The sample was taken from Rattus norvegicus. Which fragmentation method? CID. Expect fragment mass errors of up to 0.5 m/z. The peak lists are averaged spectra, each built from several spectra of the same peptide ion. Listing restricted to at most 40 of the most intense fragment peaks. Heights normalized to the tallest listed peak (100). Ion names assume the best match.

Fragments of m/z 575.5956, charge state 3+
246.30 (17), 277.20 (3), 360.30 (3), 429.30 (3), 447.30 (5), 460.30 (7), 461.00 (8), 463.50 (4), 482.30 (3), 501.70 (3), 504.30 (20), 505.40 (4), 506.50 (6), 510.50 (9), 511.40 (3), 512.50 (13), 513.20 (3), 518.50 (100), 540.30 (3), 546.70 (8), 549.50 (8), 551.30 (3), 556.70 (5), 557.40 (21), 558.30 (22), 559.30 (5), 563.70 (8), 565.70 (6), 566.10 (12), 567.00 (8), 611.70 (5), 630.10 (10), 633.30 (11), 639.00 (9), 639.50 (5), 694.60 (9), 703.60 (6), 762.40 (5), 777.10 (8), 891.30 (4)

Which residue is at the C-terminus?
That is arginine (R).

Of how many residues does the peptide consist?
Peptide length = 15 residues.

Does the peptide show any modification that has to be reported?
None.

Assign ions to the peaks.
| m/z | ion |
|---|---|
| 360.30 | y3 |
| 447.30 | y4 |
| 504.30 | y5 |
| 633.30 | y6 |
| 762.40 | y7 |
| 891.30 | y8 |
| 510.50 | y9 2+ |
| 639.00 | y11 2+ |
| 703.60 | y12 2+ |
| 777.10 | y13 2+ |
| 518.50 | y13 3+ |
| 482.30 | b8 2+ |
| 546.70 | b9 2+ |
| 429.30 | y4-H2O |
| 694.60 | y12-H2O 2+ |
| 505.40 | y5 iso1 |

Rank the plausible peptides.
- GDFEEKKEEEGSANR, very strong